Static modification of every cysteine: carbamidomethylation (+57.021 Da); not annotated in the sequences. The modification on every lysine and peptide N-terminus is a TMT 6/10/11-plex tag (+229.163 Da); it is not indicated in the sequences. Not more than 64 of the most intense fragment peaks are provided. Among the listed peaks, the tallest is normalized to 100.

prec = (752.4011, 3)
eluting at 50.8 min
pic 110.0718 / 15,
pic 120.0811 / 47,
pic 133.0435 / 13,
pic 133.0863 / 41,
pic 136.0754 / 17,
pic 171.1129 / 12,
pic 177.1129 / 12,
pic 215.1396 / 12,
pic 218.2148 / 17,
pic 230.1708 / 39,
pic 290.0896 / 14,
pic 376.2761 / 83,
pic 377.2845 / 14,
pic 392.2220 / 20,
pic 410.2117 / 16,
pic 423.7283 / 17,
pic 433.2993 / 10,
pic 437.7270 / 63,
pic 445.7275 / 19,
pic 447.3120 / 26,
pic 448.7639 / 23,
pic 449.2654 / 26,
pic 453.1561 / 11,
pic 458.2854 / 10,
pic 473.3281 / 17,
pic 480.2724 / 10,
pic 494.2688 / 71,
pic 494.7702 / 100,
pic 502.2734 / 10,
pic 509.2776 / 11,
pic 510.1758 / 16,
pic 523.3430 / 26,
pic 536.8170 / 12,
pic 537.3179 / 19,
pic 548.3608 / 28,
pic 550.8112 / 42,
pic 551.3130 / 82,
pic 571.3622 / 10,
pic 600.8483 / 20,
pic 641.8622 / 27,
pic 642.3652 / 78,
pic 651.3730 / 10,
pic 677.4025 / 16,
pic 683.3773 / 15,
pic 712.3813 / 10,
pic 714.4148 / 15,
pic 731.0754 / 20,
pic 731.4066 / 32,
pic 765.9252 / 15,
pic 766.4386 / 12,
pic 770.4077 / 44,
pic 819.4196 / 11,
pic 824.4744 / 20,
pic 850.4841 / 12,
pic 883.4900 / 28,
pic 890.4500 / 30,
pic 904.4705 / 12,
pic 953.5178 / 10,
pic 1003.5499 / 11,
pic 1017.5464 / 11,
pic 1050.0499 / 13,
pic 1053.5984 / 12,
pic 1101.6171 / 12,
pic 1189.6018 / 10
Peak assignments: y1 at 376.2761 | y2 at 447.3120 | y3 at 548.3608 | y4 at 677.4025 | y5 at 824.4744 | y6 at 953.5178 | y10²⁺ at 683.3773 | b5 at 819.4196 | b6 at 890.4500 | b7 at 1003.5499 | b9 at 1189.6018 | F immonium at 120.0811 | intact tag at 230.1708
Interpretation: ELAM[Oxidation]EALEGLEFETAK - 0.99
Protein match: Intraflagellar transport protein 122 homolog (Ift122, A0ABK0LHF1); Residues: 659-674; Organism: Rattus norvegicus; Stretches of unproven order: E1-E5, E8-G9

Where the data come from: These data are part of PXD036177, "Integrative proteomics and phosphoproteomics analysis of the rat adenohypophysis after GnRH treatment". Origin (species): Rattus norvegicus. Recorded for this sample: material: adenohypophysis; multiplexed conditions: negative control and GnRH (gonadorelin) treated. Proteins were subjected to digestion with trypsin. These are HCD spectra acquired on Q Exactive HF.